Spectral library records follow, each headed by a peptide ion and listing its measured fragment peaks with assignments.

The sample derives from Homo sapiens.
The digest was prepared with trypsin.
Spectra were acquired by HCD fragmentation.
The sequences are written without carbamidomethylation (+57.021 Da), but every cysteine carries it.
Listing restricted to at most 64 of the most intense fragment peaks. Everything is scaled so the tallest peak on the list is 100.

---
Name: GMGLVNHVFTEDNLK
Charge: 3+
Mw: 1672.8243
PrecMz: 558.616
msms:
  201.071: 100
  304.099: 69
  483.159: 63
  866.433: 32  # y7
  743.398: 31  # y13^2
  287.072: 29
  965.511: 21  # y8
  161.075: 20  # a2
  267.081: 14
  719.362: 14  # y6
  554.279: 13  # b6-18
  734.883: 13  # y13-17^2
  603.815: 12
  358.111: 11
  620.359: 10
  746.390: 10
  653.348: 10
  521.287: 10
  658.343: 10  # y11^2
  1102.552: 10  # y9
  419.599: 10
  729.288: 10
  189.071: 9  # b2
  351.180: 9  # y6-18^2
  178.054: 9
  246.094: 8  # b3
  147.114: 8  # y1
  370.109: 8
  608.806: 8  # y10^2
  551.785: 8  # y9^2
  173.461: 7
  143.119: 7
  244.167: 7
  209.093: 7
  210.027: 6
  549.253: 6
  255.099: 6
  286.088: 6
  1216.620: 5  # y10
  300.119: 5
  416.119: 5
  618.312: 5  # y5
  600.312: 5  # y5-18
  212.040: 5
  159.092: 5
  1112.552: 5
  493.292: 5
  720.346: 5
  158.029: 5
  747.286: 4
  159.114: 4
  596.989: 4
  592.367: 4
  201.124: 4
  391.239: 4
  878.453: 4
  331.183: 4
  741.380: 4
  252.111: 4
  346.990: 4
  628.896: 4
  374.240: 4  # y3
  312.063: 3
  494.267: 3
Conf.: high

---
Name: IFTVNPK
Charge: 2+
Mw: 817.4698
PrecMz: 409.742
msms:
  558.327: 100  # y5
  244.167: 94  # y2
  120.081: 88  # F immonium
  705.400: 71  # y6
  233.167: 55  # a2
  524.268: 47
  482.241: 45
  175.120: 40
  129.103: 40  # y1-18
  358.211: 37  # y3
  705.283: 37
  272.173: 35
  575.278: 33
  341.186: 33  # y3-17
  257.250: 28
  136.076: 27
  251.151: 26
  178.055: 25
  169.134: 25
  210.026: 25
  110.072: 21
  147.114: 19  # y1
  173.439: 19
  239.052: 18
  196.973: 17
  211.012: 17
  457.283: 17  # y4
  217.138: 17
  631.255: 17
  324.611: 16
  178.421: 16
  321.776: 16
  130.087: 15  # y1-17
  201.124: 14  # int TV
  142.139: 12
  114.001: 12
  177.703: 12
  145.967: 11
  112.666: 11
  171.301: 10
  96.647: 10
  105.456: 9
Conf.: high